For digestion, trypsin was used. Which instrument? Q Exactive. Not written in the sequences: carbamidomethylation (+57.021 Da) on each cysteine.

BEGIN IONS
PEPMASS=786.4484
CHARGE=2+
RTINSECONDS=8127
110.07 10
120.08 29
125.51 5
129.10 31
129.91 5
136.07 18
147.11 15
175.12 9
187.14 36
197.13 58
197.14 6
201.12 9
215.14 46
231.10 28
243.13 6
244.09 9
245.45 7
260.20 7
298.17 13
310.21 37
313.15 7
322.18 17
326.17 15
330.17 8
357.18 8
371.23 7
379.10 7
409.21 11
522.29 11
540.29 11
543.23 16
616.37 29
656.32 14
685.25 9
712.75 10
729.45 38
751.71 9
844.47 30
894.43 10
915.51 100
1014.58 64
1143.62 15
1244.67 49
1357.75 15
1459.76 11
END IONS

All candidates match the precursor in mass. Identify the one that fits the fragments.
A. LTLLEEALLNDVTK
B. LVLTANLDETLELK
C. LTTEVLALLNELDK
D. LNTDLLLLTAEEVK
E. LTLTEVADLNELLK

E (LTLTEVADLNELLK). The b and y ions that match come to 4 for A, 2 for B, 5 for C, 1 for D and 11 for E.

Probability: 99%
Matched peaks: 129.10 [y1-H2O], 147.11 [y1], 187.14 [a2], 197.13 [b2-H2O], 215.14 [b2], 231.10 [internal TE], 243.13 [internal EL], 244.09 [internal NE], 260.20 [y2], 310.21 [b3-H2O], 357.18 [internal LNE], 540.29 [b5-H2O], 616.37 [y5], 729.45 [y6], 844.47 [y7], 915.51 [y8], 1014.58 [y9], 1143.62 [y10], 1244.67 [y11], 1357.75 [y12]